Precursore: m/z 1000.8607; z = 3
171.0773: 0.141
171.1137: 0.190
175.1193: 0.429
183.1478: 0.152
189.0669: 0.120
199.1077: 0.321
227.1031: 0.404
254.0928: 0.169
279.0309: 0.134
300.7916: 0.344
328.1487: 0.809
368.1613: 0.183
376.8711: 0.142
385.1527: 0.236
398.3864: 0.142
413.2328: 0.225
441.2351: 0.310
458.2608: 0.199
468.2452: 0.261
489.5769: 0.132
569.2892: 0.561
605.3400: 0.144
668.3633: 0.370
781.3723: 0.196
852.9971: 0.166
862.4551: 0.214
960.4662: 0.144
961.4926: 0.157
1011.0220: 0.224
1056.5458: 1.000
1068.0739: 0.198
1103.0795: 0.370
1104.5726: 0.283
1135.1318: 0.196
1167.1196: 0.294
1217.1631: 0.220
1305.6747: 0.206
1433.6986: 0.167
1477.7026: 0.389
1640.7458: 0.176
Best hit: TPEIQVQALTGPNQGITEILM[Oxidation]NRPHAR [90%]
Modified residues: oxidation on M21
Cleavages seen: 8 of 26
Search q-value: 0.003
Measured neutral mass: 2999.560 Da
Residues the ladder does not order: T1-P2, A8-L9, T10-A26
Ion assignments: 171.1137 -> a2 | 175.1193 -> y1 | 199.1077 -> b2 | 328.1487 -> b3 | 441.2351 -> b4 | 468.2452 -> int(PEIQ) | 569.2892 -> b5 | 668.3633 -> b6 | 1011.0220 -> y18 2+ | 1103.0795 -> y20 2+ | 1167.1196 -> y21 2+

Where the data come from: Derived from Rattus norvegicus. Experimental condition: strain: Sprague-Dawley; material: liver; treatment: disulfiram; dose: 100 mg/kg body weight; medium: standard diet; time: 12 weeks. The protein sample was treated with trypsin for digestion. Instrument: Q Exactive (fragmentation by HCD).